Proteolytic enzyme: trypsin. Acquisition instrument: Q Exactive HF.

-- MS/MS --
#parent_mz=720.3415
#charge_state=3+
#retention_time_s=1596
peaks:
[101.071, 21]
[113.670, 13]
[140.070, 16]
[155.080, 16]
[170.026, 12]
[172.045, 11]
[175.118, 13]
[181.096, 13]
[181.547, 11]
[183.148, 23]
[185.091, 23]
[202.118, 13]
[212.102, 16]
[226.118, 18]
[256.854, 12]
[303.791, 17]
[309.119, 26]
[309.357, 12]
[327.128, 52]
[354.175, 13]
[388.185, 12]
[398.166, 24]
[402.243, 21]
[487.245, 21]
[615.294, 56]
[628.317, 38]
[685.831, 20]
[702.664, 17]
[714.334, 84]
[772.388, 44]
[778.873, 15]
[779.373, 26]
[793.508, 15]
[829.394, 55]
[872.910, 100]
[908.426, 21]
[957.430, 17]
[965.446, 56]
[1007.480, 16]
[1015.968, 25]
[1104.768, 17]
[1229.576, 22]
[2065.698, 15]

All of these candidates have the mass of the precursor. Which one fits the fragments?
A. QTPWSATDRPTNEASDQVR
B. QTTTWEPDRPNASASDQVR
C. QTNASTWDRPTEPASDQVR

(C)
Matched b and y ions stand at 4 for A, 4 for B and 11 for C.

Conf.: 99%
Marked peaks:
y1	175.118
y3	402.243
y7	772.388
y11(2+)	628.317
y12(2+)	685.831
y13(2+)	778.873
y14(2+)	829.394
y15(2+)	872.910
y16(2+)	908.426
y17(2+)	965.446
y18(2+)	1015.968
b2-H2O	212.102
b3-NH3	327.128
b4-NH3	398.166
a1	101.071
a2	202.118
p-H2O(3+)	714.334
y13(2+) iso1	779.373